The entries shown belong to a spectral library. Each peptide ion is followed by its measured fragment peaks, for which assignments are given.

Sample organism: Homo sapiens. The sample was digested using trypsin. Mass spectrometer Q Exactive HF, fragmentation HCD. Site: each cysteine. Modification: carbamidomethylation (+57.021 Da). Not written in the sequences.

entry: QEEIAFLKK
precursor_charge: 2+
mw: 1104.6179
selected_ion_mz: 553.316
mz: [84.045, 84.081, 86.097, 101.071, 102.055, 120.081, 129.066, 129.102, 130.086, 136.076, 147.113, 173.128, 183.113, 195.076, 197.128, 201.123, 212.103, 213.087, 215.139, 219.112, 230.113, 231.097, 240.098, 241.081, 242.186, 257.197, 258.108, 275.207, 282.181, 332.196, 342.129, 352.114, 360.243, 369.140, 370.124, 387.151, 388.291, 415.760, 424.765, 437.201, 455.213, 480.266, 482.224, 483.208, 535.303, 535.360, 535.802, 544.310, 544.807, 559.273, 606.396, 644.326, 679.844, 700.329, 719.480, 729.375, 746.358, 762.429, 813.413, 830.521, 848.522, 861.385, 941.509, 977.564]
relInt: [0.108, 0.138, 0.338, 0.089, 0.137, 0.044, 0.023, 0.464, 0.100, 0.022, 0.224, 0.036, 0.020, 0.061, 0.028, 0.035, 0.045, 0.075, 0.025, 0.032, 0.081, 0.019, 0.073, 0.173, 0.084, 0.037, 0.088, 0.194, 0.031, 0.045, 0.030, 0.025, 0.020, 0.050, 0.136, 0.046, 0.109, 0.055, 0.024, 0.024, 0.073, 0.032, 0.038, 0.108, 0.030, 0.140, 0.063, 0.820, 1.000, 0.019, 0.363, 0.033, 0.036, 0.117, 0.124, 0.027, 0.053, 0.024, 0.080, 0.024, 0.157, 0.021, 0.031, 0.036]
ion: ["imm. E-H2O", "imm. K-NH3", "imm. L/I", "a1", "imm. E", "imm. F", null, "y1-H2O", "y1-NH3", null, "y1", null, null, null, null, null, null, null, null, "AF internal", "a2", null, "b2-H2O", "b2-NH3", "LK internal", "y2-H2O", "b2", "y2", null, "IAF internal", null, null, "y6++", "b3-H2O", "b3-NH3", "b3", "y3", "y7-H2O++", "y7++", null, null, "b8++", "b4-H2O", "b4-NH3", null, "y4", null, "parent-H2O++", "parent-NH3++", null, "y5", null, null, "b6-H2O", "y6", null, null, null, "b7-H2O", null, "y7", null, "b8-H2O", "y8"]
Posterior probability: 99%

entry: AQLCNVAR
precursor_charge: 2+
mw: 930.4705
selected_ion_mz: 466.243
mz: [70.066, 72.081, 84.045, 84.081, 86.097, 89.071, 101.071, 102.055, 110.072, 118.999, 129.102, 130.086, 136.075, 141.066, 147.112, 155.081, 159.076, 159.091, 170.060, 175.119, 183.076, 185.164, 187.071, 187.144, 199.180, 200.103, 201.086, 205.035, 210.025, 211.009, 213.159, 215.103, 223.063, 226.118, 227.175, 237.135, 244.130, 246.156, 255.017, 267.134, 335.997, 361.025, 363.025, 421.718, 427.990, 431.087, 432.086, 433.084, 446.000, 447.949, 459.266, 462.231, 473.245, 575.314, 577.255, 616.304, 619.295, 688.394, 706.298, 717.395, 719.329, 723.321, 732.380, 843.411]
relInt: [0.209, 0.250, 0.087, 0.174, 1.000, 0.422, 0.089, 0.112, 0.167, 0.096, 0.546, 0.101, 0.094, 0.097, 0.185, 0.086, 0.144, 0.093, 0.086, 0.303, 0.309, 0.283, 0.174, 0.180, 0.364, 0.704, 0.112, 0.085, 0.637, 0.088, 0.093, 0.091, 0.105, 0.147, 0.136, 0.110, 0.128, 0.100, 0.151, 0.219, 0.083, 0.121, 0.119, 0.116, 0.591, 0.098, 0.101, 0.138, 0.348, 0.113, 0.125, 0.130, 0.086, 0.231, 0.150, 0.081, 0.378, 0.166, 0.364, 0.155, 0.234, 0.112, 0.663, 0.107]
ion: [null, "imm. V", "imm. Q-NH3", null, "imm. L/I", null, "imm. Q", null, null, null, null, null, null, null, null, null, null, null, null, "y1", "b2-NH3", null, null, null, null, "b2", null, null, null, null, null, null, null, null, null, null, null, "y2", null, null, null, null, null, null, null, null, null, null, null, null, "y4", null, null, null, null, null, "y5", null, null, null, null, null, "y6", "y7-NH3"]
Posterior probability: 99%

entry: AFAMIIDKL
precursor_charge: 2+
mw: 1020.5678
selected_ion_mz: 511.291
mz: [72.081, 75.749, 79.603, 83.449, 84.045, 84.081, 86.097, 88.236, 92.348, 101.071, 102.056, 104.053, 120.081, 128.314, 129.102, 130.065, 132.102, 136.076, 166.086, 173.129, 175.090, 182.174, 191.118, 201.123, 210.026, 219.112, 226.119, 231.170, 244.129, 258.077, 260.196, 290.149, 316.170, 342.199, 357.211, 375.227, 429.098, 432.208, 488.308, 601.391, 732.433, 778.398, 803.468, 919.586, 922.156]
relInt: [0.408, 0.031, 0.034, 0.030, 0.034, 0.033, 0.642, 0.029, 0.076, 0.047, 0.058, 0.041, 1.000, 0.033, 0.283, 0.052, 0.213, 0.042, 0.300, 0.038, 0.039, 0.034, 0.919, 0.040, 0.076, 0.595, 0.054, 0.038, 0.180, 0.037, 0.133, 0.267, 0.163, 0.064, 0.051, 0.044, 0.037, 0.046, 0.068, 0.164, 0.078, 0.055, 0.344, 0.040, 0.038]
ion: [null, null, null, null, null, "imm. K-NH3", "imm. L/I", null, null, null, null, "imm. M", "imm. F", null, null, null, "y1", null, null, null, null, null, "a2", null, null, "b2", null, null, "DK internal", null, "y2", "b3", "AMI internal", "IID internal", "y3-H2O", "y3", null, null, "y4", "y5", "y6", null, "y7", null, null]
Posterior probability: 99%

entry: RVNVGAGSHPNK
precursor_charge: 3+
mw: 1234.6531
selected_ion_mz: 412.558
mz: [101.071, 110.072, 129.066, 129.102, 130.086, 147.113, 169.097, 175.119, 186.123, 197.090, 212.103, 212.637, 214.118, 221.150, 230.113, 235.148, 248.138, 256.176, 261.156, 263.658, 282.119, 291.652, 320.163, 326.188, 340.198, 341.178, 342.223, 353.156, 355.682, 358.208, 370.219, 384.193, 398.215, 406.553, 406.884, 410.177, 425.735, 433.732, 439.731, 441.293, 462.243, 469.288, 477.254, 495.267, 511.778, 514.310, 526.309, 545.280, 554.286, 560.285, 568.799, 582.303, 597.345, 621.312, 622.299, 639.320, 654.367, 710.357, 741.399, 749.367, 767.377, 795.414, 878.465, 923.475]
relInt: [0.056, 0.392, 0.052, 0.107, 0.084, 0.104, 0.048, 0.050, 0.083, 0.044, 0.108, 0.050, 0.233, 0.118, 0.039, 0.094, 0.065, 0.062, 0.064, 0.215, 0.063, 0.054, 0.119, 0.041, 0.054, 0.042, 0.044, 0.052, 0.098, 0.467, 1.000, 0.096, 0.060, 0.096, 0.121, 0.096, 0.083, 0.084, 0.084, 0.130, 0.333, 0.210, 0.045, 0.061, 0.193, 0.168, 0.544, 0.092, 0.082, 0.077, 0.095, 0.055, 0.103, 0.047, 0.053, 0.336, 0.085, 0.224, 0.147, 0.041, 0.263, 0.044, 0.044, 0.061]
ion: ["GA-CO internal", "imm. H", "GA internal", "y1-H2O", "y1-NH3", "y1", null, null, "VN-CO internal", null, "PN internal", null, "VN internal", null, null, "b4++", "y4++", "b2", "y2", "b5++", "GSH internal", "y5++", "y6++", null, "y3-H2O", "y3-NH3", "a3", "AGSH internal", "y7++", "y3", "b3", "y8++", null, "parent-H2O+++", "parent-NH3+++", null, null, null, "b9++", "a4", null, "b4", "y4-H2O", "y4", null, null, "b5", "b11++", null, null, null, "y5", "b6", "y6-H2O", "y6-NH3", "y6", "b7", "y7", "b8", "y8-H2O", "y8", null, "b9", null]
Posterior probability: 99%